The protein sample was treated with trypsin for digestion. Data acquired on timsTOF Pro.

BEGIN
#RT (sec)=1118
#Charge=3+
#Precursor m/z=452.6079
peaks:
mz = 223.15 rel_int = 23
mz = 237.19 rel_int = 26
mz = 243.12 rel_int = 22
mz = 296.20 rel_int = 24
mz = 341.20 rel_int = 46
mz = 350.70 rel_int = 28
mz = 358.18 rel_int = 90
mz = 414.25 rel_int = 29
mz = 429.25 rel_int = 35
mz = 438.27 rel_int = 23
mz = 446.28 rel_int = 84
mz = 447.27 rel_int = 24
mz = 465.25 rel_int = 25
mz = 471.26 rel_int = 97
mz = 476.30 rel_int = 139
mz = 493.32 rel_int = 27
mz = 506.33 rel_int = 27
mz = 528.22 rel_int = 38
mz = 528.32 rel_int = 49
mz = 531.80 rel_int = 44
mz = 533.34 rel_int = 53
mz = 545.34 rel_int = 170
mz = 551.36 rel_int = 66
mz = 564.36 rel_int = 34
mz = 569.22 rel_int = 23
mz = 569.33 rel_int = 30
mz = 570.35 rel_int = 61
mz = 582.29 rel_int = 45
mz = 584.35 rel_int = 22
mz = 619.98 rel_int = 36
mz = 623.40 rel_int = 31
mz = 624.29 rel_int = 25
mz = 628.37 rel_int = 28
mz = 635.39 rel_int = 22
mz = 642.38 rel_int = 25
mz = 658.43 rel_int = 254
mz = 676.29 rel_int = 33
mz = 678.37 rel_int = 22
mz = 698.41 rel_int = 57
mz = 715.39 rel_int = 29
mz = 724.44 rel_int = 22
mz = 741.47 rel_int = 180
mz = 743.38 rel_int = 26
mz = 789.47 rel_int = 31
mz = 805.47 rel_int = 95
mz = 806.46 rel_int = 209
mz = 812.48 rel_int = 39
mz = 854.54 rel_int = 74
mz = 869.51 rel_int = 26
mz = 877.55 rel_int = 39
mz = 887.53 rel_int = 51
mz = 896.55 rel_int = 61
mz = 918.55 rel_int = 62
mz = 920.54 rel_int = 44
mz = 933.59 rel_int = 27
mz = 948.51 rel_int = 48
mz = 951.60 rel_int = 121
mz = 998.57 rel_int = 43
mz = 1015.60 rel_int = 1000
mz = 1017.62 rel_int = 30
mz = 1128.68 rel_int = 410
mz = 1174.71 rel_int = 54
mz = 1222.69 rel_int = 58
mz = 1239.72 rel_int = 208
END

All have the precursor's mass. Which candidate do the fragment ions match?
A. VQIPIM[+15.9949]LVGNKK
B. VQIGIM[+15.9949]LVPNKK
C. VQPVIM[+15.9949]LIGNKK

VQIPIM[+15.9949]LVGNKK, labeled A.

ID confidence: 99%
Assigned peaks: 446.28 y(4); 545.34 y(5); 658.43 y(6); 805.47 y(7); 918.55 y(8); 1015.60 y(9); 1128.68 y(10); 438.27 b(4); 551.36 b(5); 698.41 b(6); 429.25 y(4)-NH3; 528.32 y(5)-NH3; 741.47 y(7)-CH4SO; 951.60 y(9)-CH4SO; 998.57 y(9)-NH3; 1239.72 y(11)-NH3; 533.34 b(5)-H2O; 1017.62 b(10)-CH4SO; 358.18 internal PIM[+15.9949]; 471.26 internal IPIM[+15.9949]